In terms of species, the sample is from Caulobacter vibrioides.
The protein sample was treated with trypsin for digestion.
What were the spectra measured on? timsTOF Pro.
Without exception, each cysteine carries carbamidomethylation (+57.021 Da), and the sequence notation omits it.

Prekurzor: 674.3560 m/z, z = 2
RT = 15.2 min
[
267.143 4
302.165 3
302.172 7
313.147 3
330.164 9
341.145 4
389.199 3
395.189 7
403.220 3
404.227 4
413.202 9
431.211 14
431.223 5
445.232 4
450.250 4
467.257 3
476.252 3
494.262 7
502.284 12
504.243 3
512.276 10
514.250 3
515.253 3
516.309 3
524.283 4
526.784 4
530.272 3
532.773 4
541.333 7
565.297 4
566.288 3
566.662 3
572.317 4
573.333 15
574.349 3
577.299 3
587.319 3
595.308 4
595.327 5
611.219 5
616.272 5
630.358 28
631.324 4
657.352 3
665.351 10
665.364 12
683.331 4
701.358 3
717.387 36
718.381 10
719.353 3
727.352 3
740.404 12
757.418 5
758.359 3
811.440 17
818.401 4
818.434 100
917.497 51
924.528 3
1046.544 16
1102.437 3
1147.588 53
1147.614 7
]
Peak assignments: 302.17: b3; 330.16: int VTE; 403.22: y3; 413.20: b4-18; 431.21: b4; 450.25: y9-18^2+; 502.28: a5; 512.28: b5-18; 515.25: y10-17^2+; 516.31: y4; 530.27: b5; 565.30: y11-18^2+; 573.33: y5; 630.36: y6; 631.32: b6; 665.35: precursor-18^2+; 717.39: y7; 818.43: y8; 917.50: y9; 1046.54: y10; 1147.59: y11
Assignment: TVTEVTSGGIEVR
Posterior probability: 99%
Elemental formula: C56H98N16O22
Calculated monoisotopic mass: 1346.7042 Da
Precursor error: -5.0 ppm
Matched intensity: 66%
Cleavages seen: 9 of 12
Peptide ends: one end was not made by the enzyme